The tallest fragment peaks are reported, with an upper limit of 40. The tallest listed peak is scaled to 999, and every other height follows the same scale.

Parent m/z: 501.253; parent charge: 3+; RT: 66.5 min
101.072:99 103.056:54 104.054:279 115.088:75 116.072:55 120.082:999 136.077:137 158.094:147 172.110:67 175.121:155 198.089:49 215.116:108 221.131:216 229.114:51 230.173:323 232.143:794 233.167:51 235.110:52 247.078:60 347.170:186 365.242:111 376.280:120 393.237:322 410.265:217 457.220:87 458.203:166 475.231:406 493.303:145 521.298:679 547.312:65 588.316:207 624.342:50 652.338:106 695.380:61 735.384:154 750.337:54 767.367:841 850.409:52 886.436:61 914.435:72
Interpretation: (+229.16)-YQMDFLQDGR (very strong)
Bond coverage: 9 of 9
Protein: Titin (Ttn, A2ASS6)
Residues: 1339-1348
Neutral mass: 1500.737 Da
Ion assignments:
120.08	imm F
767.37	b4
232.14	y2
521.30	b2
475.23	y4
230.17	whole tag
393.24	b1
104.05	imm M
588.32	y5
347.17	y3
458.20	y4-NH3
175.12	y1
735.38	y6
158.09	y1-NH3
493.30	a2
136.08	imm Y
365.24	a1
215.12	y2-NH3
652.34	b3
101.07	imm Q
457.22	y4-H2O
914.44	b5
886.44	a5
247.08	internal MD
750.34	b4-NH3
850.41	y7
229.11	y4-H2O^2+
624.34	a3

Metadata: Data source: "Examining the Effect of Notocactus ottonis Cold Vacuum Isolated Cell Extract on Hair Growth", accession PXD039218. The protease here was trypsin. Setup: Q Exactive, HCD.